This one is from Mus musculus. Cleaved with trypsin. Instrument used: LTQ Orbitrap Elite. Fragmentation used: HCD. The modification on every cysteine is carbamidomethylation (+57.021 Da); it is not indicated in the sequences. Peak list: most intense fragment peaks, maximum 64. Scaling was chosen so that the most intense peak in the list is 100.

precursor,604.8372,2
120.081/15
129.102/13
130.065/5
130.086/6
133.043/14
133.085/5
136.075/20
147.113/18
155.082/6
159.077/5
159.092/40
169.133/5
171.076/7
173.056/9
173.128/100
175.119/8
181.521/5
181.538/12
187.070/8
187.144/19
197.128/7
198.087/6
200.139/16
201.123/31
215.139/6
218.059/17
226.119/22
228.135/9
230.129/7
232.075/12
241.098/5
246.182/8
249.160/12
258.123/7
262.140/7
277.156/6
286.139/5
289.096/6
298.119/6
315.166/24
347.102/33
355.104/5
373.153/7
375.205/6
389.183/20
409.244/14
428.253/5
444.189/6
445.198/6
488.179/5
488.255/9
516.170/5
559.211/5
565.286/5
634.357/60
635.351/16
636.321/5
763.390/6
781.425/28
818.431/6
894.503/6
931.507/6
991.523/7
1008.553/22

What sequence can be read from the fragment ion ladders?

The precursor appears at m/z 604.8372 with charge 2+; its neutral mass is 1207.660 Da.

y-ion ladder, read starting at the C-terminus, from H2O plus a proton (19.018):
y1 147.113: +128.095 = K
y2 246.182: +99.069 = V
y3 409.244: +163.062 = Y
y5 634.357: +225.113 = possibly P + Q
y6 781.425: +147.068 = F
y7 894.503: +113.078 = L/I
y8 1008.553: +114.050 = N
MH+ - last y ion: 200.11 = possibly L/I + S, or T + V

b ladder, read from the N-terminal end, beginning with a proton (1.007):
b2 201.123: +200.116 = possibly L/I + S, or T + V
b3 315.166: +114.043 = N
b4 428.253: +113.087 = L/I

Sequence with mass gaps: <gap 200.116>NLF<gap 225.113>YVK. L stands for leucine or isoleucine, which have the same mass.

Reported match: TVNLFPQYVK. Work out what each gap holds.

Gap 200.116 -> TV (200.116)
Gap 225.113 -> PQ (225.111)
Total: 1207.660 Da calculated, 1207.660 Da from the precursor.

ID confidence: 99%
Explained peaks: imm F = 120.081, y1-H2O = 129.102, y1-NH3 = 130.086, imm Y = 136.075, y1 = 147.113, a2 = 173.128, int. NL-CO = 200.139, b2 = 201.123, int. PQ = 226.119, int. NL = 228.135, y2 = 246.182, b3 = 315.166, int. NLF = 375.205, int. PQY = 389.183, y3 = 409.244, b4 = 428.253, y5 = 634.357, y6 = 781.425, y7 = 894.503, y8-NH3 = 991.523, y8 = 1008.553